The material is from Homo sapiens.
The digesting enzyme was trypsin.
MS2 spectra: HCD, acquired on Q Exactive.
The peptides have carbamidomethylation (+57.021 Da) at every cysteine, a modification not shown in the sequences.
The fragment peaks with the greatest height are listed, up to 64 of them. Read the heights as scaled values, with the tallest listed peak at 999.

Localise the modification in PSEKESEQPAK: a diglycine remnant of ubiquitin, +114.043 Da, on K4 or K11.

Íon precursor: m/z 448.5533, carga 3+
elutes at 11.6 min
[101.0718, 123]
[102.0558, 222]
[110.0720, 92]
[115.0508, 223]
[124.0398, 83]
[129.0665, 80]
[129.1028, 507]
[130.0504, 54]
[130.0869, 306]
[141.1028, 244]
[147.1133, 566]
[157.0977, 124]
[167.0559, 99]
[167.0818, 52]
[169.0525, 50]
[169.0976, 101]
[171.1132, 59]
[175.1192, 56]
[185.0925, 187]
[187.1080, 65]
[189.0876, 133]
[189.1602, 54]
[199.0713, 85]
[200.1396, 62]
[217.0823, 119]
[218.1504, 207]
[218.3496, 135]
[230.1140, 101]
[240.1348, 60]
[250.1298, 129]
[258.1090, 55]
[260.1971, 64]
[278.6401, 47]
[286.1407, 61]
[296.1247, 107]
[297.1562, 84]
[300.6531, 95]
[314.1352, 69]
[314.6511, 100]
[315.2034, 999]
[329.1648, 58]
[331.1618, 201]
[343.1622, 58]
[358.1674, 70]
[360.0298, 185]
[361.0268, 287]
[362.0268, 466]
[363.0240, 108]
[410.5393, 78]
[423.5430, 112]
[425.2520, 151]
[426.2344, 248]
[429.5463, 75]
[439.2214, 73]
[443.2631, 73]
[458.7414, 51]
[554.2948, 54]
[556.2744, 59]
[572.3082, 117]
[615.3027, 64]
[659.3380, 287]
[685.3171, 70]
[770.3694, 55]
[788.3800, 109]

Ion(s) y1 at 147.1133, y3 at 315.2034 and y6 at 659.3380: match for K4, no match for K11. site: K4 | peptide: PSEK[+114.0429]ESEQPAK.

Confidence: very high
Ions assigned: 315.2034: y3; 147.1133: y1; 129.1028: y1-H2O; 130.0869: y1-NH3; 659.3380: y6; 426.2344: y4-NH3; 141.1028: internal PA-CO; 102.0558: imm. E; 218.1504: y2; 185.0925: b2; 425.2520: y4-H2O; 189.0876: internal SE-CO; 157.0977: a2; 101.0718: imm. Q; 217.0823: internal SE; 572.3082: y5; 788.3800: y7; 296.1247: b3-H2O; 230.1140: internal EQ-CO; 169.0976: internal PA; 199.0713: internal SE-H2O; 297.1562: internal QPA; 443.2631: y4; 685.3171: b5; 314.1352: b3; 200.1396: y2-H2O; 286.1407: a3; 556.2744: b4; 343.1622: b5^2; 770.3694: y7-H2O; 258.1090: internal EQ; 554.2948: y5-H2O; 167.0818: b2-H2O; 278.6401: b4^2